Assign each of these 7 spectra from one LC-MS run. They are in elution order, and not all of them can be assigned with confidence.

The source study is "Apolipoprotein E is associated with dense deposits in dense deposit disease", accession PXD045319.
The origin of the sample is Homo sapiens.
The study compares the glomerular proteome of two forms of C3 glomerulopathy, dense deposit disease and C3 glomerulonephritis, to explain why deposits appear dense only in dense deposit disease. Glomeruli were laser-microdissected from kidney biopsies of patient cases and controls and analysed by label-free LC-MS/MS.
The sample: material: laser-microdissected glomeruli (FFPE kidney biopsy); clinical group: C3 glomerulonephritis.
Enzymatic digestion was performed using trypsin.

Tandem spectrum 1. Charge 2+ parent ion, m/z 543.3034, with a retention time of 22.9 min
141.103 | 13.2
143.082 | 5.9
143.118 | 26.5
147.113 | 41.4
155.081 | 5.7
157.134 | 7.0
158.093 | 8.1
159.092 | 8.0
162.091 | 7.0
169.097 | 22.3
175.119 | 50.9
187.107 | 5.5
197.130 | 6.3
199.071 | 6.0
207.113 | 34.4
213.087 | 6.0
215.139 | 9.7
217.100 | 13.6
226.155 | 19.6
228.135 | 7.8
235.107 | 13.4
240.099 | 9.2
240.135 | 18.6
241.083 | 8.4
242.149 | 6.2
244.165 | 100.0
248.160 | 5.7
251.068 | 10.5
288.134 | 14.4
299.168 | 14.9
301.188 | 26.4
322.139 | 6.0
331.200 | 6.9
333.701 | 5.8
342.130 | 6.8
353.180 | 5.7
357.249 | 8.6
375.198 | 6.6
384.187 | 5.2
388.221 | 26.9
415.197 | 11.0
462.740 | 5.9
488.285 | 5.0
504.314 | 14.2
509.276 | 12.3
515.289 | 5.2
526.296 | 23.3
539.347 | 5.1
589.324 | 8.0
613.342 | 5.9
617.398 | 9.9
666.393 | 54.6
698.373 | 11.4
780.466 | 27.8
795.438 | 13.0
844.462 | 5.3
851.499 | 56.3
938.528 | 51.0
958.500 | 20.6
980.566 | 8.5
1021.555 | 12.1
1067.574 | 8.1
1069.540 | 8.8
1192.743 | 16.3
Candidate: FSAYIK(me)NTK (85%)
Annotation:
141.103 | 13.2 unassigned
143.082 | 5.9 unassigned
143.118 | 26.5 unassigned
147.113 | 41.4 y1
155.081 | 5.7 unassigned
157.134 | 7.0 unassigned
158.093 | 8.1 unassigned
159.092 | 8.0 unassigned
162.091 | 7.0 unassigned
169.097 | 22.3 unassigned
175.119 | 50.9 unassigned
187.107 | 5.5 unassigned
197.130 | 6.3 unassigned
199.071 | 6.0 unassigned
207.113 | 34.4 a2
213.087 | 6.0 unassigned
215.139 | 9.7 unassigned
217.100 | 13.6 b2-H2O
226.155 | 19.6 unassigned
228.135 | 7.8 unassigned
235.107 | 13.4 b2
240.099 | 9.2 unassigned
240.135 | 18.6 unassigned
241.083 | 8.4 unassigned
242.149 | 6.2 unassigned
244.165 | 100.0 unassigned
248.160 | 5.7 y2
251.068 | 10.5 unassigned
288.134 | 14.4 b3-H2O
299.168 | 14.9 unassigned
301.188 | 26.4 unassigned
322.139 | 6.0 internal SAY
331.200 | 6.9 unassigned
333.701 | 5.8 unassigned
342.130 | 6.8 unassigned
353.180 | 5.7 unassigned
357.249 | 8.6 unassigned
375.198 | 6.6 unassigned
384.187 | 5.2 unassigned
388.221 | 26.9 unassigned
415.197 | 11.0 unassigned
462.740 | 5.9 unassigned
488.285 | 5.0 unassigned
504.314 | 14.2 y4
509.276 | 12.3 unassigned
515.289 | 5.2 unassigned
526.296 | 23.3 unassigned
539.347 | 5.1 unassigned
589.324 | 8.0 unassigned
613.342 | 5.9 unassigned
617.398 | 9.9 y5
666.393 | 54.6 unassigned
698.373 | 11.4 unassigned
780.466 | 27.8 y6
795.438 | 13.0 unassigned
844.462 | 5.3 unassigned
851.499 | 56.3 y7
938.528 | 51.0 y8
958.500 | 20.6 unassigned
980.566 | 8.5 unassigned
1021.555 | 12.1 unassigned
1067.574 | 8.1 unassigned
1069.540 | 8.8 unassigned
1192.743 | 16.3 unassigned

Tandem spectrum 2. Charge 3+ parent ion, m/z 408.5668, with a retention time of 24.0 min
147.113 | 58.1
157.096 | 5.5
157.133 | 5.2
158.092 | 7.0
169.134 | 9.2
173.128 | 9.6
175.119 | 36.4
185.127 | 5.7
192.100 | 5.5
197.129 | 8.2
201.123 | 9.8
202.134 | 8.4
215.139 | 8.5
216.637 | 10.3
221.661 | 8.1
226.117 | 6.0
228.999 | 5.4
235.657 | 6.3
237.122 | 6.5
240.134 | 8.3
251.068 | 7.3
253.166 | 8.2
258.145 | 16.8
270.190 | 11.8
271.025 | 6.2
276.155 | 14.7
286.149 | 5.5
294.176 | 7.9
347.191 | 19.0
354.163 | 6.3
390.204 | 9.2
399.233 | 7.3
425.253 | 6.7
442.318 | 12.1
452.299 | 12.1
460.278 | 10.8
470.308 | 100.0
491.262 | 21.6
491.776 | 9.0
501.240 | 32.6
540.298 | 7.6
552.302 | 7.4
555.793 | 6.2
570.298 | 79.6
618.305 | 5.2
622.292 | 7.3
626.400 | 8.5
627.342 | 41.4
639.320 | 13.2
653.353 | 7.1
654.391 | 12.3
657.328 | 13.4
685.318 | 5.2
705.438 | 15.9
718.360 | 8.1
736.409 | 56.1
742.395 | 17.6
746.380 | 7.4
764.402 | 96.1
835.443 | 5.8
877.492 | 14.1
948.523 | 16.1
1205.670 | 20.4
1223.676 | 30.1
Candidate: LRLSPSPT(-h2o)SQR (70%); alternatively LRLSPSPTS(-h2o)QR (10%)
Same sequence; the site is what is uncertain.
Annotation (first sequence):
147.113 | 58.1 unassigned
157.096 | 5.5 unassigned
157.133 | 5.2 unassigned
158.092 | 7.0 y1-NH3
169.134 | 9.2 unassigned
173.128 | 9.6 unassigned
175.119 | 36.4 y1
185.127 | 5.7 unassigned
192.100 | 5.5 unassigned
197.129 | 8.2 unassigned
201.123 | 9.8 unassigned
202.134 | 8.4 unassigned
215.139 | 8.5 unassigned
216.637 | 10.3 unassigned
221.661 | 8.1 unassigned
226.117 | 6.0 unassigned
228.999 | 5.4 unassigned
235.657 | 6.3 b4 2+
237.122 | 6.5 y4 2+
240.134 | 8.3 unassigned
251.068 | 7.3 unassigned
253.166 | 8.2 b2-NH3
258.145 | 16.8 unassigned
270.190 | 11.8 b2
271.025 | 6.2 unassigned
276.155 | 14.7 unassigned
286.149 | 5.5 y2-NH3
294.176 | 7.9 unassigned
347.191 | 19.0 unassigned
354.163 | 6.3 unassigned
390.204 | 9.2 y3
399.233 | 7.3 unassigned
425.253 | 6.7 unassigned
442.318 | 12.1 unassigned
452.299 | 12.1 b4-H2O
460.278 | 10.8 unassigned
470.308 | 100.0 b4
491.262 | 21.6 unassigned
491.776 | 9.0 unassigned
501.240 | 32.6 unassigned
540.298 | 7.6 unassigned
552.302 | 7.4 unassigned
555.793 | 6.2 unassigned
570.298 | 79.6 y5
618.305 | 5.2 unassigned
622.292 | 7.3 unassigned
626.400 | 8.5 a6
627.342 | 41.4 unassigned
639.320 | 13.2 y6-H2O
653.353 | 7.1 unassigned
654.391 | 12.3 b6
657.328 | 13.4 y6
685.318 | 5.2 unassigned
705.438 | 15.9 unassigned
718.360 | 8.1 unassigned
736.409 | 56.1 unassigned
742.395 | 17.6 unassigned
746.380 | 7.4 unassigned
764.402 | 96.1 unassigned
835.443 | 5.8 unassigned
877.492 | 14.1 unassigned
948.523 | 16.1 unassigned
1205.670 | 20.4 unassigned
1223.676 | 30.1 prec

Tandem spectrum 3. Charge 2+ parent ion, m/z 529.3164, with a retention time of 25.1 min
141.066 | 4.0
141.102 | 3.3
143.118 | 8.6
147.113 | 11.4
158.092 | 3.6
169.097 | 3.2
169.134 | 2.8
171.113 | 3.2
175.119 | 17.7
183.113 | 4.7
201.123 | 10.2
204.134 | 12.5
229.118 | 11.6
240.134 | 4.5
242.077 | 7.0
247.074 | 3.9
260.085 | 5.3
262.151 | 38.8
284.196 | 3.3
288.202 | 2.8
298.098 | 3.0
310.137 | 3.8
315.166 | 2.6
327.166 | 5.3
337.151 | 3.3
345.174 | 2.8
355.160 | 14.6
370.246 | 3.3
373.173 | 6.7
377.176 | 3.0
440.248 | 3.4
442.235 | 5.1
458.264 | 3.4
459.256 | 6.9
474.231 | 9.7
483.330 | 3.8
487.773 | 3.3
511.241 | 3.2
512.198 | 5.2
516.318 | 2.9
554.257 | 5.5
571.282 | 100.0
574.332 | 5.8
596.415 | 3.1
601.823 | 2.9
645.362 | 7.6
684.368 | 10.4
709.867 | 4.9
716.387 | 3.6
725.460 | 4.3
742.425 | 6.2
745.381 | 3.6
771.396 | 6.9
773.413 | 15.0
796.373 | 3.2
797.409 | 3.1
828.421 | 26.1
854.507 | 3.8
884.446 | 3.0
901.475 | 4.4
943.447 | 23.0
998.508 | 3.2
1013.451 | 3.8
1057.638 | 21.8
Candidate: K(me)NIILEEGK (40%)
Annotation:
141.066 | 4.0 unassigned
141.102 | 3.3 unassigned
143.118 | 8.6 unassigned
147.113 | 11.4 y1
158.092 | 3.6 unassigned
169.097 | 3.2 unassigned
169.134 | 2.8 unassigned
171.113 | 3.2 unassigned
175.119 | 17.7 unassigned
183.113 | 4.7 unassigned
201.123 | 10.2 unassigned
204.134 | 12.5 y2
229.118 | 11.6 unassigned
240.134 | 4.5 b2-NH3
242.077 | 7.0 unassigned
247.074 | 3.9 unassigned
260.085 | 5.3 unassigned
262.151 | 38.8 unassigned
284.196 | 3.3 unassigned
288.202 | 2.8 unassigned
298.098 | 3.0 unassigned
310.137 | 3.8 unassigned
315.166 | 2.6 y3-H2O
327.166 | 5.3 unassigned
337.151 | 3.3 unassigned
345.174 | 2.8 unassigned
355.160 | 14.6 unassigned
370.246 | 3.3 b3
373.173 | 6.7 unassigned
377.176 | 3.0 unassigned
440.248 | 3.4 unassigned
442.235 | 5.1 unassigned
458.264 | 3.4 y8 2+
459.256 | 6.9 unassigned
474.231 | 9.7 unassigned
483.330 | 3.8 b4
487.773 | 3.3 unassigned
511.241 | 3.2 unassigned
512.198 | 5.2 unassigned
516.318 | 2.9 unassigned
554.257 | 5.5 unassigned
571.282 | 100.0 unassigned
574.332 | 5.8 unassigned
596.415 | 3.1 b5
601.823 | 2.9 unassigned
645.362 | 7.6 unassigned
684.368 | 10.4 unassigned
709.867 | 4.9 unassigned
716.387 | 3.6 unassigned
725.460 | 4.3 b6
742.425 | 6.2 unassigned
745.381 | 3.6 unassigned
771.396 | 6.9 unassigned
773.413 | 15.0 unassigned
796.373 | 3.2 unassigned
797.409 | 3.1 unassigned
828.421 | 26.1 unassigned
854.507 | 3.8 b7
884.446 | 3.0 unassigned
901.475 | 4.4 unassigned
943.447 | 23.0 unassigned
998.508 | 3.2 unassigned
1013.451 | 3.8 unassigned
1057.638 | 21.8 unassigned

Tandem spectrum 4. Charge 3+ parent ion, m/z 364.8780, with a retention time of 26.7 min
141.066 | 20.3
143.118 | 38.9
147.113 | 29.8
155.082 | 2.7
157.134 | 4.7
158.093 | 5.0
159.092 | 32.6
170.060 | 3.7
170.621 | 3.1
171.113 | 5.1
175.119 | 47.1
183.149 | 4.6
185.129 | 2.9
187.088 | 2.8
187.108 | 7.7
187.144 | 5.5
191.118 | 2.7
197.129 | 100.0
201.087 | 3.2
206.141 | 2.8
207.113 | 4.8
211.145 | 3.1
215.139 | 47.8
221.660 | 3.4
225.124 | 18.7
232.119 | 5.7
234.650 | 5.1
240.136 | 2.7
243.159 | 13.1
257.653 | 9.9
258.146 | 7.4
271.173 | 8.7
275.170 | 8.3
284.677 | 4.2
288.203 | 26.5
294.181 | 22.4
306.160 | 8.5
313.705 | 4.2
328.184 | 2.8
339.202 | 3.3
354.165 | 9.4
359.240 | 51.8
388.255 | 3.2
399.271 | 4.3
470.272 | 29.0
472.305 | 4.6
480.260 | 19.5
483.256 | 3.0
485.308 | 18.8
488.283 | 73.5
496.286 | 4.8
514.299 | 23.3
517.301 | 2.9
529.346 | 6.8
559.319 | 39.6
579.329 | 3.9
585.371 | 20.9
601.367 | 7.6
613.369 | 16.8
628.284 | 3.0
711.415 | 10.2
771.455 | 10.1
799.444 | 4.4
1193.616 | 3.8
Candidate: K(me)KGADVWFK (90%)
Annotation:
141.066 | 20.3 unassigned
143.118 | 38.9 unassigned
147.113 | 29.8 y1
155.082 | 2.7 unassigned
157.134 | 4.7 unassigned
158.093 | 5.0 unassigned
159.092 | 32.6 immonium W
170.060 | 3.7 unassigned
170.621 | 3.1 unassigned
171.113 | 5.1 unassigned
175.119 | 47.1 unassigned
183.149 | 4.6 unassigned
185.129 | 2.9 unassigned
187.088 | 2.8 unassigned
187.108 | 7.7 unassigned
187.144 | 5.5 unassigned
191.118 | 2.7 unassigned
197.129 | 100.0 unassigned
201.087 | 3.2 unassigned
206.141 | 2.8 unassigned
207.113 | 4.8 unassigned
211.145 | 3.1 unassigned
215.139 | 47.8 unassigned
221.660 | 3.4 unassigned
225.124 | 18.7 unassigned
232.119 | 5.7 y3-NH3 2+
234.650 | 5.1 unassigned
240.136 | 2.7 unassigned
243.159 | 13.1 unassigned
257.653 | 9.9 b5 2+
258.146 | 7.4 unassigned
271.173 | 8.7 unassigned
275.170 | 8.3 unassigned
284.677 | 4.2 unassigned
288.203 | 26.5 unassigned
294.181 | 22.4 y2
306.160 | 8.5 unassigned
313.705 | 4.2 unassigned
328.184 | 2.8 unassigned
339.202 | 3.3 unassigned
354.165 | 9.4 unassigned
359.240 | 51.8 unassigned
388.255 | 3.2 unassigned
399.271 | 4.3 b4
470.272 | 29.0 unassigned
472.305 | 4.6 unassigned
480.260 | 19.5 y3
483.256 | 3.0 unassigned
485.308 | 18.8 unassigned
488.283 | 73.5 unassigned
496.286 | 4.8 b5-H2O
514.299 | 23.3 b5
517.301 | 2.9 unassigned
529.346 | 6.8 unassigned
559.319 | 39.6 unassigned
579.329 | 3.9 y4
585.371 | 20.9 a6
601.367 | 7.6 unassigned
613.369 | 16.8 b6
628.284 | 3.0 unassigned
711.415 | 10.2 unassigned
771.455 | 10.1 a7
799.444 | 4.4 b7
1193.616 | 3.8 unassigned

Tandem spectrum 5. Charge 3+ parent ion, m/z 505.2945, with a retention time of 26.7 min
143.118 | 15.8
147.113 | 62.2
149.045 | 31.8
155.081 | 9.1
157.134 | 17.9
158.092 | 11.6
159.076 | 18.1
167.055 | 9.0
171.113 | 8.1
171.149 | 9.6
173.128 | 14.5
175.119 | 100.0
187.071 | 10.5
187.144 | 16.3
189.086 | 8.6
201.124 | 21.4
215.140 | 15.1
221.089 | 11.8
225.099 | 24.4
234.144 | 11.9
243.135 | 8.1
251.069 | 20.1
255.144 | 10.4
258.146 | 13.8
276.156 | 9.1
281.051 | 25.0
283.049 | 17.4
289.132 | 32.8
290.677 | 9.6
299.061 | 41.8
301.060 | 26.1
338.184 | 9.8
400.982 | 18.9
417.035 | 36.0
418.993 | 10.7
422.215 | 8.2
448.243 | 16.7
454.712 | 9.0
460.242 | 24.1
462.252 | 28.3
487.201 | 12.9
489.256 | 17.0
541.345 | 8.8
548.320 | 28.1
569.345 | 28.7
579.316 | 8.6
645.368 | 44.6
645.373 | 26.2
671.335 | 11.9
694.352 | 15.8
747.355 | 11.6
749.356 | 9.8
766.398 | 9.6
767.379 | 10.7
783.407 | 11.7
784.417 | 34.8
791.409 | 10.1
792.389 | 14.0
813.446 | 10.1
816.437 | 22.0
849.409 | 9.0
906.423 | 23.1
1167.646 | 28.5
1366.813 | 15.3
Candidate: REALVKGNPPIYR selected as M+1 (99%)
Annotation:
143.118 | 15.8 unassigned
147.113 | 62.2 unassigned
149.045 | 31.8 unassigned
155.081 | 9.1 unassigned
157.134 | 17.9 unassigned
158.092 | 11.6 y1-NH3
159.076 | 18.1 unassigned
167.055 | 9.0 unassigned
171.113 | 8.1 unassigned
171.149 | 9.6 unassigned
173.128 | 14.5 unassigned
175.119 | 100.0 y1
187.071 | 10.5 unassigned
187.144 | 16.3 unassigned
189.086 | 8.6 unassigned
201.124 | 21.4 unassigned
215.140 | 15.1 unassigned
221.089 | 11.8 unassigned
225.099 | 24.4 unassigned
234.144 | 11.9 unassigned
243.135 | 8.1 unassigned
251.069 | 20.1 unassigned
255.144 | 10.4 unassigned
258.146 | 13.8 unassigned
276.156 | 9.1 unassigned
281.051 | 25.0 unassigned
283.049 | 17.4 unassigned
289.132 | 32.8 unassigned
290.677 | 9.6 unassigned
299.061 | 41.8 unassigned
301.060 | 26.1 unassigned
338.184 | 9.8 y2
400.982 | 18.9 unassigned
417.035 | 36.0 unassigned
418.993 | 10.7 unassigned
422.215 | 8.2 unassigned
448.243 | 16.7 unassigned
454.712 | 9.0 unassigned
460.242 | 24.1 unassigned
462.252 | 28.3 unassigned
487.201 | 12.9 unassigned
489.256 | 17.0 unassigned
541.345 | 8.8 a5
548.320 | 28.1 y4
569.345 | 28.7 b5
579.316 | 8.6 unassigned
645.368 | 44.6 unassigned
645.373 | 26.2 y5
671.335 | 11.9 unassigned
694.352 | 15.8 unassigned
747.355 | 11.6 unassigned
749.356 | 9.8 unassigned
766.398 | 9.6 unassigned
767.379 | 10.7 unassigned
783.407 | 11.7 unassigned
784.417 | 34.8 unassigned
791.409 | 10.1 unassigned
792.389 | 14.0 unassigned
813.446 | 10.1 unassigned
816.437 | 22.0 y7
849.409 | 9.0 unassigned
906.423 | 23.1 unassigned
1167.646 | 28.5 unassigned
1366.813 | 15.3 unassigned

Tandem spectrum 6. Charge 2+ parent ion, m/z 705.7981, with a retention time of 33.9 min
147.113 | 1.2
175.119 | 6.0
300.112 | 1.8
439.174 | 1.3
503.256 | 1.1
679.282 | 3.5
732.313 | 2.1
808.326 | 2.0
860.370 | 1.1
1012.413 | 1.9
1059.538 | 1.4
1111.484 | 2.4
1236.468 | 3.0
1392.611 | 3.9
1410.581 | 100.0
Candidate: C(pyrocam)RVGFEGATC(cam)DR (75%)
Annotation:
147.113 | 1.2 unassigned
175.119 | 6.0 y1
300.112 | 1.8 b2
439.174 | 1.3 b4-NH3
503.256 | 1.1 unassigned
679.282 | 3.5 y6
732.313 | 2.1 b6
808.326 | 2.0 y7
860.370 | 1.1 b8
1012.413 | 1.9 y9
1059.538 | 1.4 unassigned
1111.484 | 2.4 y10
1236.468 | 3.0 b11
1392.611 | 3.9 unassigned
1410.581 | 100.0 prec

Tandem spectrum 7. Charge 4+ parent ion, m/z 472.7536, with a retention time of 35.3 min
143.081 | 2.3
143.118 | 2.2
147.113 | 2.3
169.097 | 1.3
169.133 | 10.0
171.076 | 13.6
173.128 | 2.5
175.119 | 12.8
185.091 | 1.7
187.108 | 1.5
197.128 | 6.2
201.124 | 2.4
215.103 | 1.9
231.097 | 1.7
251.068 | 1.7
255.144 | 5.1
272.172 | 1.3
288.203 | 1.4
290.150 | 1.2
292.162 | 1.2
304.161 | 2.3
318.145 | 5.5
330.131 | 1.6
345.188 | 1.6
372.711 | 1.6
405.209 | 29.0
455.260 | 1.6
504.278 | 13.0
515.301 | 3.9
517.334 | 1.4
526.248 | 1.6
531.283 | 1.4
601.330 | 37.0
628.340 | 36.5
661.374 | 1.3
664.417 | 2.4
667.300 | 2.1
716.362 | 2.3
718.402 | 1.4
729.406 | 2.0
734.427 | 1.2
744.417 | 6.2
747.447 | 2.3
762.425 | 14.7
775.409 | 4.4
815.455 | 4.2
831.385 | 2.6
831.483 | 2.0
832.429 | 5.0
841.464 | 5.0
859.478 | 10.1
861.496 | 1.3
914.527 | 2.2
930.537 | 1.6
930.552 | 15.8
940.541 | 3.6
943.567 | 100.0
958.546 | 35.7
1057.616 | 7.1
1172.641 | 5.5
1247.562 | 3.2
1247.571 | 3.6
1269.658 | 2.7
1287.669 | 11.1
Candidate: TK(me)GRGFTPVVDDPVTER (75%); alternatively TKGR(me)GFTPVVDDPVTER (10%)
Same sequence; the site is what is uncertain.
Annotation (first sequence):
143.081 | 2.3 unassigned
143.118 | 2.2 unassigned
147.113 | 2.3 unassigned
169.097 | 1.3 unassigned
169.133 | 10.0 internal PV-CO
171.076 | 13.6 unassigned
173.128 | 2.5 internal VT-CO
175.119 | 12.8 y1
185.091 | 1.7 unassigned
187.108 | 1.5 internal VD-CO
197.128 | 6.2 internal PV
201.124 | 2.4 internal VT
215.103 | 1.9 internal VD
231.097 | 1.7 internal TE
251.068 | 1.7 unassigned
255.144 | 5.1 unassigned
272.172 | 1.3 unassigned
288.203 | 1.4 unassigned
290.150 | 1.2 unassigned
292.162 | 1.2 y5-H2O 2+
304.161 | 2.3 y2
318.145 | 5.5 unassigned
330.131 | 1.6 internal VDD
345.188 | 1.6 unassigned
372.711 | 1.6 b7-H2O 2+
405.209 | 29.0 y3
455.260 | 1.6 unassigned
504.278 | 13.0 y4
515.301 | 3.9 unassigned
517.334 | 1.4 unassigned
526.248 | 1.6 internal PVVDD
531.283 | 1.4 unassigned
601.330 | 37.0 y5
628.340 | 36.5 unassigned
661.374 | 1.3 b6
664.417 | 2.4 unassigned
667.300 | 2.1 unassigned
716.362 | 2.3 y6
718.402 | 1.4 unassigned
729.406 | 2.0 unassigned
734.427 | 1.2 a7
744.417 | 6.2 b7-H2O
747.447 | 2.3 unassigned
762.425 | 14.7 b7
775.409 | 4.4 unassigned
815.455 | 4.2 unassigned
831.385 | 2.6 y7
831.483 | 2.0 a8
832.429 | 5.0 unassigned
841.464 | 5.0 b8-H2O
859.478 | 10.1 b8
861.496 | 1.3 unassigned
914.527 | 2.2 unassigned
930.537 | 1.6 unassigned
930.552 | 15.8 a9
940.541 | 3.6 b9-H2O
943.567 | 100.0 unassigned
958.546 | 35.7 b9
1057.616 | 7.1 b10
1172.641 | 5.5 b11
1247.562 | 3.2 unassigned
1247.571 | 3.6 unassigned
1269.658 | 2.7 b12-H2O
1287.669 | 11.1 b12